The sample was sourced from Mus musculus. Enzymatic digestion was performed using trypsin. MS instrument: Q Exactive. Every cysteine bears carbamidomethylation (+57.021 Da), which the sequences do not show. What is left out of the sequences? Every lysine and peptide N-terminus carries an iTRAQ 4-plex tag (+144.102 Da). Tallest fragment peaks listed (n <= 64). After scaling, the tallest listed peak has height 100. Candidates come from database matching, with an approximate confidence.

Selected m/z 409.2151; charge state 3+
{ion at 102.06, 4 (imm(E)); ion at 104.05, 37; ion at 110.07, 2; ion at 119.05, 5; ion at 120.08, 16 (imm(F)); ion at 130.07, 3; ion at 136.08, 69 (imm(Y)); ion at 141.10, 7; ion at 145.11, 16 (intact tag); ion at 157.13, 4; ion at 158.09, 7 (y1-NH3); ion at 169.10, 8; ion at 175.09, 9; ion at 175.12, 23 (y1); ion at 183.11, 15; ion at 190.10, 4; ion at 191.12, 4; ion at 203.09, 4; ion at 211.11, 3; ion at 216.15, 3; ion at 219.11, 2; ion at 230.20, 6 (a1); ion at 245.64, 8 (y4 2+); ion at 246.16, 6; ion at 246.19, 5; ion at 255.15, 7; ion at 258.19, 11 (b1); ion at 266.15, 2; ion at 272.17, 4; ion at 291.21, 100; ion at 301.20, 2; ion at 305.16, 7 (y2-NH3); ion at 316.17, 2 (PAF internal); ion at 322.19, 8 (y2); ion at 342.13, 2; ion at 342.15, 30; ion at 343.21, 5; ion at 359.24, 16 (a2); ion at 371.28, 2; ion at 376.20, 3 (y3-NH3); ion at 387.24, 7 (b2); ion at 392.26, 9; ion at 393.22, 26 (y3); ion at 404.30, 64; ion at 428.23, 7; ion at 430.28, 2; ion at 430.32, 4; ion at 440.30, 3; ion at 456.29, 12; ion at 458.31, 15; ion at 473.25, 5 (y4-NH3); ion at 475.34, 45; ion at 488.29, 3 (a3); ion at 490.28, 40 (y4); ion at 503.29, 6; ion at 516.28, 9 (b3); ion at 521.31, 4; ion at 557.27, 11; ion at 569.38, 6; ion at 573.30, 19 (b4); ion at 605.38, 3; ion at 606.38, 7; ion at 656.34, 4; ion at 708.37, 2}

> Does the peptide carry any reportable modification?
No, none to report.

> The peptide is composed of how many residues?
It has 9 residues.

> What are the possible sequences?
LEEGYPAFR, probability 0.99

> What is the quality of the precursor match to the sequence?
Theoretical m/z 409.2160; mass error -2.1 ppm.